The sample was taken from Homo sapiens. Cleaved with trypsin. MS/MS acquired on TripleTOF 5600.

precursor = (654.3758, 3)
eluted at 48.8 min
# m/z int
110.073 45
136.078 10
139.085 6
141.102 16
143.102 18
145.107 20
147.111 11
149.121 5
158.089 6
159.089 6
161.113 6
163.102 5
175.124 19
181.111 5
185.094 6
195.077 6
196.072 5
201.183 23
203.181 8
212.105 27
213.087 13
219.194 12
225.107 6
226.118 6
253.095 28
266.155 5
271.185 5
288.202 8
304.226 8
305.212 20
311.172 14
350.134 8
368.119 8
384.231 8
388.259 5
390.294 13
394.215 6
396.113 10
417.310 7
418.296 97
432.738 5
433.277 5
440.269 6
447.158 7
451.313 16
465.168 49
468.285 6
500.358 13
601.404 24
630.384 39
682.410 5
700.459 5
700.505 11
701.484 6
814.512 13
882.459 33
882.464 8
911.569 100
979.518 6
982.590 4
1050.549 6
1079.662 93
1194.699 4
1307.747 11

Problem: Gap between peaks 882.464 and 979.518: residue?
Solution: Gap of 97.054 observed, consistent with residue mass 97.053 for proline (P).

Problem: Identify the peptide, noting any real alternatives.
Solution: (+304.21)-IPDHDPAPNVTVLLR - high, 99%

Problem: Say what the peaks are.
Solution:
y(2) 288.202
y(4) 500.358
y(5) 601.404
y(6) 700.459
y(7) 814.512
y(8) 911.569
y(9) 982.590
y(10) 1079.662
y(11) 1194.699
b(1) 418.296
b(3) 630.384
b(5) 882.464
b(6) 979.518
b(7) 1050.549
y(1)-NH3 158.089
a(1) 390.294
internal PD-CO 185.094
internal PN 212.105
internal PD 213.087
internal DH 253.095
internal PNV 311.172
internal DHD 368.119
imm H 110.073
tag ion 305.212

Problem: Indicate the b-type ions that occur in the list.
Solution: b1, b3, b5, b6 and b7.

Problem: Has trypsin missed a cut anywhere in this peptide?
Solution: No, none.